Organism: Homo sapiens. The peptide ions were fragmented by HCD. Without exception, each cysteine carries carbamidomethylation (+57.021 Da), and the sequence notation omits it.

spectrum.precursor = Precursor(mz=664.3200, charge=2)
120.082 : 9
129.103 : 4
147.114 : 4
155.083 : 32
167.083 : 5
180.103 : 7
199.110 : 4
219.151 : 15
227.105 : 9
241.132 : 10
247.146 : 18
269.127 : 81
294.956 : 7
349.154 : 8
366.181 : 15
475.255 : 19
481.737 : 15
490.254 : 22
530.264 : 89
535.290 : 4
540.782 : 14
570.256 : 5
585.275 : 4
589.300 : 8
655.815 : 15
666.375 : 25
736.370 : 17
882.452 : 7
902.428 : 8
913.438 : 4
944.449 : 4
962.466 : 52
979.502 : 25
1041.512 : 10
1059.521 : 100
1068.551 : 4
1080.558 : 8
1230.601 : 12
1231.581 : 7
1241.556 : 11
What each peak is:
mz,ion
120.08,F immonium
129.10,y1-H2O
147.11,y1
155.08,b2
199.11,int(PE-CO)
227.11,int(PE)
241.13,a3
269.13,b3
349.15,b4-NH3
366.18,b4
475.26,y5
481.74,y9 2+
530.26,y10 2+
585.28,int(PPEFN)
589.30,y6
655.82,prec-NH3 2+
736.37,y7
944.45,y9-H2O
962.47,y9
1041.51,y10-H2O
1059.52,y10
Peptide matches: {"PGNPPEFNPSGSK": 0.99}
PTMs: none; Monoisotopic mass: 1326.6204 Da; Precursor mass error: +3.8 ppm; Intensity explained: 71%; Protein's organism: Homo sapiens